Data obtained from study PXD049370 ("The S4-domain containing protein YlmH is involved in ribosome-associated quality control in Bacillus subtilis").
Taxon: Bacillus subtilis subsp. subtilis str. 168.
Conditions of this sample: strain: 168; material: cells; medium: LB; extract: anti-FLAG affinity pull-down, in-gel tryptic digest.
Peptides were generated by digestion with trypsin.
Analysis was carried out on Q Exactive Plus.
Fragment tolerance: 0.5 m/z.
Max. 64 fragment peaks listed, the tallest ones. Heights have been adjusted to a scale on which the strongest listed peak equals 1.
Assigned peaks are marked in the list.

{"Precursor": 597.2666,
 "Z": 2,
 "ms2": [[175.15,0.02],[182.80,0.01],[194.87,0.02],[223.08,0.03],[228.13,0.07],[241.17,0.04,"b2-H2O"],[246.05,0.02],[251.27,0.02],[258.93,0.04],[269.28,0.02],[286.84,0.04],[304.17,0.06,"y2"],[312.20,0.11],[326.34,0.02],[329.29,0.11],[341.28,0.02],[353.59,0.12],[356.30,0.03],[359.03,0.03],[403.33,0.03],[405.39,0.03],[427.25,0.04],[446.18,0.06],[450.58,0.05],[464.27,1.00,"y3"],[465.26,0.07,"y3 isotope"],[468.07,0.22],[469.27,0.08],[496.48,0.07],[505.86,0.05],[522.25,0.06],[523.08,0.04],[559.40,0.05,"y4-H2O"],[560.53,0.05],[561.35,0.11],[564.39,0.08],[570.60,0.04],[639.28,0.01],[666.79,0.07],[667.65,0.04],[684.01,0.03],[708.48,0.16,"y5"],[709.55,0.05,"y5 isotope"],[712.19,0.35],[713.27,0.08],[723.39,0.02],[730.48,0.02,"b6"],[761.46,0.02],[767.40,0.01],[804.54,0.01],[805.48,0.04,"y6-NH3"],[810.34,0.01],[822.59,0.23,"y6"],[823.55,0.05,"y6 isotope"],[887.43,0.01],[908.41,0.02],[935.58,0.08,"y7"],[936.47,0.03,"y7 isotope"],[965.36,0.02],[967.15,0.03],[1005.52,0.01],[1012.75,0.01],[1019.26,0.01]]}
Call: EEINMIC(+57.02)ER - high
Modifications: carbamidomethylation on C7 | Matched intensity: 43% | Cleavages seen: 5 of 8 | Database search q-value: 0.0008 | From protein: Surfactin synthase subunit 1 (srfAA, P27206) | Observed mass: 1192.519 Da | Order not fixed by the main ion series: M5-I6, E8-R9